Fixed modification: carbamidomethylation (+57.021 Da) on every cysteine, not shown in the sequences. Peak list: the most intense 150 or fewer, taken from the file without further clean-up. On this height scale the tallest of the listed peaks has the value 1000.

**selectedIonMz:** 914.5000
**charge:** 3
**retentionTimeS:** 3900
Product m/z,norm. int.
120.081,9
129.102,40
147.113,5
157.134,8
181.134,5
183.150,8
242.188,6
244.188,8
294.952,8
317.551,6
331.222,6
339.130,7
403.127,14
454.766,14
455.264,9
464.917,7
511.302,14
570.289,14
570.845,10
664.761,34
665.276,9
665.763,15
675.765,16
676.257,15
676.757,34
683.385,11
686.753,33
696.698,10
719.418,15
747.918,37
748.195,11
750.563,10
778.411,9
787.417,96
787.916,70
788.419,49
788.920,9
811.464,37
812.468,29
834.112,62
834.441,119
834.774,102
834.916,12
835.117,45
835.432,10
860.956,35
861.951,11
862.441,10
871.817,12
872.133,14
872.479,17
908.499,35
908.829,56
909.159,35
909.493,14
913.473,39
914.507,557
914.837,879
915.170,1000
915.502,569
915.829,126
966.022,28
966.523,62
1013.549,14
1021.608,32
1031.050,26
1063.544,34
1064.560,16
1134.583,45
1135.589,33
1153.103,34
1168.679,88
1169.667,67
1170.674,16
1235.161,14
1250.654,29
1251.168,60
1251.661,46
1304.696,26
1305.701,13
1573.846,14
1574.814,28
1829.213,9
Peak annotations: y1 +K (147.113); y9 (1063.544); y10 +A (1134.583); y12 +GL (1304.696); y15 +PTA (1573.846); y15++ (787.417); y16++ +F (860.956); y18++ +PL (966.022); y24++ (1250.654); y24+++ (834.112); b2 +KL (242.188); b8 (811.464); b9++ +P (454.766); b10 +L (1021.608); b10++ (511.302); b11 +F (1168.679); b14++ +PTA (719.418); b15++ +G (747.918); b20++ (1013.549); y1-H2O (129.102); y15-H2O++ (778.411); prec-H2O+++ (908.499); prec+++ (914.507); PLFP internal (455.264); PVSSAQ internal (570.289); imm. F (120.081); y15++ isotope (787.916); y15++ 2nd isotope (788.419); y15++ 3rd isotope (788.920); b8 isotope (812.468); y24+++ isotope (834.441); y24+++ 2nd isotope (834.774); prec-H2O+++ isotope (908.829); prec-H2O+++ 2nd isotope (909.159); prec-H2O+++ 3rd isotope (909.493); prec+++ isotope (914.837); prec+++ 2nd isotope (915.170); prec+++ 3rd isotope (915.502); y18++ isotope (966.523); y10 isotope (1135.589); y12 isotope (1305.701)
Suggested sequence: KLPVSSAQPLFPTAGLADMTAELQKK (prob. 90%)
PTMs: none; Calculated monoisotopic mass: 2740.4833 Da; Bonds covered: 11 of 25; Source protein: Signal-transducing adaptor protein 2 (STAP2, Q9UGK3); Position in protein: 369-394; Taxon: Homo sapiens; Residues whose order the peaks leave open: K1-L2, P3-Q8, P12-A14, D18-T20, A21-K25

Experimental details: Source species: Homo sapiens. The protease here was trypsin. Fragmentation type: HCD.